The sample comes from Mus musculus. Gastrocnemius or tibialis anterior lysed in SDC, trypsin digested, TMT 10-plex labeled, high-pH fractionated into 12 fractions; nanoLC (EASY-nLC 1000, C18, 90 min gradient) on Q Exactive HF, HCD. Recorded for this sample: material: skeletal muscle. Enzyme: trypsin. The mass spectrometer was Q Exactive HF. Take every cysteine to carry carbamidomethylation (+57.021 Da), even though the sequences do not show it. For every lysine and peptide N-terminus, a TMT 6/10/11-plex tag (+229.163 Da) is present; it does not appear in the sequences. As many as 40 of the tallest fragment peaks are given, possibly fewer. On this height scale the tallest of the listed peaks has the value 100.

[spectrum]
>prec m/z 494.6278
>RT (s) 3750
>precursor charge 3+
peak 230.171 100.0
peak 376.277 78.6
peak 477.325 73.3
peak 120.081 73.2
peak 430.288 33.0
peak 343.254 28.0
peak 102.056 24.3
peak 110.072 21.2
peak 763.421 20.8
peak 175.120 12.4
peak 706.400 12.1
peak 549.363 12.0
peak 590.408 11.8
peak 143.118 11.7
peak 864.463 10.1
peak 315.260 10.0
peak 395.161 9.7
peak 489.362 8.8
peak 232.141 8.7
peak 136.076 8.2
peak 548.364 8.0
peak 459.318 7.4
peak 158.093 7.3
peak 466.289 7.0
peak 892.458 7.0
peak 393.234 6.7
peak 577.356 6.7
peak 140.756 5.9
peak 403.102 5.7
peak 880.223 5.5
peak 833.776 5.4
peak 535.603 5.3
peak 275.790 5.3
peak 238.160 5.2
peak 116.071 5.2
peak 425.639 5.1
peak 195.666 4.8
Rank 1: LSFEGELTK - 0.99
PTMs: only the fixed ones
Formula: C62[13C]8H114N12[15N]2O20
Intensity explained: 76%
Bonds covered: 8 of 8
From protein: Pigment epithelium-derived factor (Serpinf1, P97298)
Taxon: Mus musculus
Precursor neutral mass: 1480.862 Da
Residues the ladder does not order: none
Fragment assignments:
y1: 376.277
y2: 477.325
y3: 590.408
b1: 343.254
b2: 430.288
b3: 577.356
b4: 706.400
b5: 763.421
b6: 892.458
y2-H2O: 459.318
a1: 315.260
a3: 549.363
a6: 864.463
imm. E: 102.056
imm. F: 120.081
cleaved tag: 230.171